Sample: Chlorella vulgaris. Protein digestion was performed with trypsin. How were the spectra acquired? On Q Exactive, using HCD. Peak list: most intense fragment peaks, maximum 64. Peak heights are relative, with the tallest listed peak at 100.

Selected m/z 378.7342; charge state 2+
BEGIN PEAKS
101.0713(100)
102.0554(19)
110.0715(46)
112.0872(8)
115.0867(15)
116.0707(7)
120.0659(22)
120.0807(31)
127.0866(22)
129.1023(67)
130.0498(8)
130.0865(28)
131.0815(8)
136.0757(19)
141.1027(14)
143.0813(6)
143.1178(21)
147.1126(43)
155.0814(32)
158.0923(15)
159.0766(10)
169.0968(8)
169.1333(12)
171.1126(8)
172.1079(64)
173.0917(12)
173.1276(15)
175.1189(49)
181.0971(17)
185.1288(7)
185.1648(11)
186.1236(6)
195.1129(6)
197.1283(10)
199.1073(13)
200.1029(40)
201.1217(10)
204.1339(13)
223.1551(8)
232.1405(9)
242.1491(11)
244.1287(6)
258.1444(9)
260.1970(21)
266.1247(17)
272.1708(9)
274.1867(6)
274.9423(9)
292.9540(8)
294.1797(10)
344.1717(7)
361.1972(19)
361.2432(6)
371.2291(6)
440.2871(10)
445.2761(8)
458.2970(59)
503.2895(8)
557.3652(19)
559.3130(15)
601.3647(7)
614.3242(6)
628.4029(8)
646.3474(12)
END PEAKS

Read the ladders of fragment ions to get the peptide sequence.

The precursor's neutral mass is 755.454 Da, given m/z 378.7342 and charge 2+.

y series read C-terminus first; origin at water plus a proton (19.018):
y1 147.1126: +128.0948 = K
y2 260.1970: +113.0844 = L/I
y3 361.2432: +101.0462 = T
y4 458.2970: +97.0538 = P
y5 557.3652: +99.0682 = V
y6 628.4029: +71.0377 = A
What is left from the last y ion to MH+: 128.06 = A with the terminal +57.02

The peptide matched here is [+57.0215]-AAVPTLK; its mass is calculated as 755.454 Da. The masses do not tell L from I, so that choice is not read from the ladders.

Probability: 85%
Fragment annotation: a1 at 101.07, y1-H2O at 129.10, y1-NH3 at 130.09, y1 at 147.11, a2 at 172.11, b2 at 200.10, y2 at 260.20, y3 at 361.24, y4-H2O at 440.29, y4 at 458.30, y5 at 557.37, y6 at 628.40